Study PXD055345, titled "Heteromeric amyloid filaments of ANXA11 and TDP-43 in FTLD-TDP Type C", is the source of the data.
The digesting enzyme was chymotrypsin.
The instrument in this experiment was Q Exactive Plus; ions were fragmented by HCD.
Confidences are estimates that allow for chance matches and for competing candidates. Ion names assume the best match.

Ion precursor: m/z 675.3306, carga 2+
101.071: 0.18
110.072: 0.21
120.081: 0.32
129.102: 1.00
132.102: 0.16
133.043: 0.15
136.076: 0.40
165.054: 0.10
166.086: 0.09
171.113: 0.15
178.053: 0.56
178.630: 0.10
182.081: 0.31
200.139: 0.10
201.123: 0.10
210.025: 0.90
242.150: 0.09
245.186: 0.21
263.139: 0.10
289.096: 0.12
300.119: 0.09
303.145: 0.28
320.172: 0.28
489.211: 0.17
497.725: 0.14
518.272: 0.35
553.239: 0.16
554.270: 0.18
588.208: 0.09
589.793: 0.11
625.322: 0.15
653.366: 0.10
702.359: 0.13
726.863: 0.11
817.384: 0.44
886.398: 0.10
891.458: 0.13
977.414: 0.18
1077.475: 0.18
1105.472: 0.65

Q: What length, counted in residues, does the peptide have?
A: 11 residues long.

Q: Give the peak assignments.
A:
ion	m/z
y1	132.102
y2	245.186
b2	320.172
b4	518.272
b6	702.359
b7	817.384
b8	977.414
b8++	489.211
b9	1105.472
b9++	553.239
b2-NH3	303.145
a9	1077.475
int(PSD)	300.119
int(PSDC(+57.02)Q)	588.208
imm Q	101.071
imm C(cam)	133.043
imm Y	136.076

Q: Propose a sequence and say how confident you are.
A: YRPTPSDC(+57.02)QLL
ID confidence: 99%

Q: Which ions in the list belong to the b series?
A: b2, b4, b6, b7, b8 and b9.